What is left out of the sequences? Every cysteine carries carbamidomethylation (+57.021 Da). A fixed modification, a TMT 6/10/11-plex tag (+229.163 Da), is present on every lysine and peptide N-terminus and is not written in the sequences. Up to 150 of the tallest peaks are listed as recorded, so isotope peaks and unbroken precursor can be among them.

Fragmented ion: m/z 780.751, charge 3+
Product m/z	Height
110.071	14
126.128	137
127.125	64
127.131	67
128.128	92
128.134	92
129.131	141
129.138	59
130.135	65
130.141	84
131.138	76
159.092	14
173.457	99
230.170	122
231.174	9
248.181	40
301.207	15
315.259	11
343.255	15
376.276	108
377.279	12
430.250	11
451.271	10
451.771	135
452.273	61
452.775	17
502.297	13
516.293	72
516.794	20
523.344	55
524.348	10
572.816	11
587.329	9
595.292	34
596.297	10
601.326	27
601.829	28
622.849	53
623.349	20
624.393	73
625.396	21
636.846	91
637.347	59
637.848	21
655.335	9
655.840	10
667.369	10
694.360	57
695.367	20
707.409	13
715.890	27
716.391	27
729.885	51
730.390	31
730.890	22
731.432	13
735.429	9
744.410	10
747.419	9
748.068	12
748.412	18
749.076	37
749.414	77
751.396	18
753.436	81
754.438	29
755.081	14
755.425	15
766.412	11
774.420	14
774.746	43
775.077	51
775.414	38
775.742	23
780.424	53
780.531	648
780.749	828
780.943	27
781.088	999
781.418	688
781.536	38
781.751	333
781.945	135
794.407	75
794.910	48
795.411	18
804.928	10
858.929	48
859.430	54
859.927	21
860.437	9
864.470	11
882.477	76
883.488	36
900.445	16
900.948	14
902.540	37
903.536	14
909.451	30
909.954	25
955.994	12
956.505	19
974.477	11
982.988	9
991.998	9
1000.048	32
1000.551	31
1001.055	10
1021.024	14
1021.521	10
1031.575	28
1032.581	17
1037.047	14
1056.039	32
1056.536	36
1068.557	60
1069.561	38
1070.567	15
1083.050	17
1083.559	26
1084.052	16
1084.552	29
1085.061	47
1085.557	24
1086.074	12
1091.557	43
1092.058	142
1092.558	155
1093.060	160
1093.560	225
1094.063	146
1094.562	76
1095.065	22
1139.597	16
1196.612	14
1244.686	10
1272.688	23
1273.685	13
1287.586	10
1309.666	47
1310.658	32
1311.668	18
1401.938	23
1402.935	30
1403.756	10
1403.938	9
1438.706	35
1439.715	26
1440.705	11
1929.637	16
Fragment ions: 376.28 is y1+ +K; 523.34 is y2+ +F; 624.39 is y3+ +T; 753.44 is y4+ +E; 882.48 is y5+ +E; 1068.56 is y6+ +W; 1139.60 is y7+ +A; 1196.61 is y8+ +G; 1309.67 is y9+ +P[+15.9949]; 655.34 is y9++; 1438.71 is y10+ +E; 955.99 is y12++ +KD; 301.21 is b1+ +A; 430.25 is b2+ +E; 902.54 is b4+ +KD; 451.77 is b4++; 1031.58 is b5+ +E; 516.29 is b5++; 572.82 is b6++ +P[+15.9949]; 601.33 is b7++ +G; 1272.69 is b8+ +A; 636.85 is b8++; 729.89 is b9++ +W; 794.41 is b10++ +E; 858.93 is b11++ +E; 909.45 is b12++ +T; 982.99 is b13++ +F; 735.43 is y4-H2O+; 864.47 is y5-H2O+; 900.45 is b12-H2O++; 974.48 is b13-NH3++; 1244.69 is a8+; 774.75 is parent-H2O+++; 780.75 is parent+++; 159.09 is W immonium; 230.17 is cleaved tag; 126.13 is reporter; 127.13 is reporter; 127.13 is reporter; 128.13 is reporter; 128.13 is reporter; 129.13 is reporter; 129.14 is reporter; 130.14 is reporter; 130.14 is reporter; 131.14 is reporter; 231.17 is cleaved tag isotope; 377.28 is y1+ isotope; 452.27 is b4++ isotope; 452.78 is b4++ 2nd isotope; 516.79 is b5++ isotope; 524.35 is y2+ isotope; 601.83 is b7++ isotope; 625.40 is y3+ isotope; 637.35 is b8++ isotope; 637.85 is b8++ 2nd isotope; 655.84 is y9++ isotope; 730.39 is b9++ isotope; 730.89 is b9++ 2nd isotope; 754.44 is y4+ isotope; 775.08 is parent-H2O+++ isotope; 775.41 is parent-H2O+++ 2nd isotope; 775.74 is parent-H2O+++ 3rd isotope; 781.09 is parent+++ isotope; 781.42 is parent+++ 2nd isotope; 781.75 is parent+++ 3rd isotope; 794.91 is b10++ isotope; 795.41 is b10++ 2nd isotope; 859.43 is b11++ isotope; 859.93 is b11++ 2nd isotope; 883.49 is y5+ isotope; 900.95 is b12-H2O++ isotope; 903.54 is b4+ isotope; 909.95 is b12++ isotope; 1032.58 is b5+ isotope; 1069.56 is y6+ isotope; 1070.57 is y6+ 2nd isotope; 1273.69 is b8+ isotope; 1310.66 is y9+ isotope; 1311.67 is y9+ 2nd isotope; 1439.72 is y10+ isotope
Likeliest peptide: AEKDEP[+15.9949]GAWEETFK (very likely)
Formula: C97[13C]12H165N20[15N]3O33 | Calculated monoisotopic mass: 2339.2254 Da | Protein match: Neutral alpha-glucosidase AB (GANAB, Q14697) | Protein positions: 218-231 | Order taken from the database: K3-D4

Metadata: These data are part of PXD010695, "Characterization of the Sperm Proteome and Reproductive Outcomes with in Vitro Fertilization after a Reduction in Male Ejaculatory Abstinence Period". Source species: Homo sapiens. Experimental condition: material: sperm from semen; clinical group: normal. Digested with trypsin. Measured on Orbitrap Fusion (HCD).